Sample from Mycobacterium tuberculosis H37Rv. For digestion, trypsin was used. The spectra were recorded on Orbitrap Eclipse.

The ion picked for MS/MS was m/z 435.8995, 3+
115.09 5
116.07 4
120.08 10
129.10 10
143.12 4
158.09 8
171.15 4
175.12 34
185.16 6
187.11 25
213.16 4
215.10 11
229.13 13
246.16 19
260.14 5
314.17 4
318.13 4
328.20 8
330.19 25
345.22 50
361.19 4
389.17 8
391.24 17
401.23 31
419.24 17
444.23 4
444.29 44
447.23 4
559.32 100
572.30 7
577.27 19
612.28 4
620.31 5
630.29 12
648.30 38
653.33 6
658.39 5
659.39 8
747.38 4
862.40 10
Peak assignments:
y1-17	158.09
y1	175.12
int(VD-28)	187.11
int(VD)	215.10
y2-17	229.13
y2	246.16
b2	260.14
int(VDV)	314.17
int(TTD)	318.13
y3-17	328.20
y3	345.22
b3	361.19
int(TTDA)	389.17
b4-18	444.23
y4	444.29
y5	559.32
b5	577.27
a6	620.31
b6-18	630.29
b6	648.30
y6	658.39
b7	747.38
b8	862.40
Peptide call: KMTTDAVDVVAR
Confidence: 99%
Chemical formula: C54H96N16O19S
Calculated mass: 1304.6758 Da
Error: +0.6 ppm
Cleavages seen: 9 of 11
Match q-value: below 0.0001
From protein: Possible protease IV SppA (Endopeptidase IV) (Signal peptide peptidase) (sppA, P95072)
Residues: 509-520
Protein's organism: Mycobacterium tuberculosis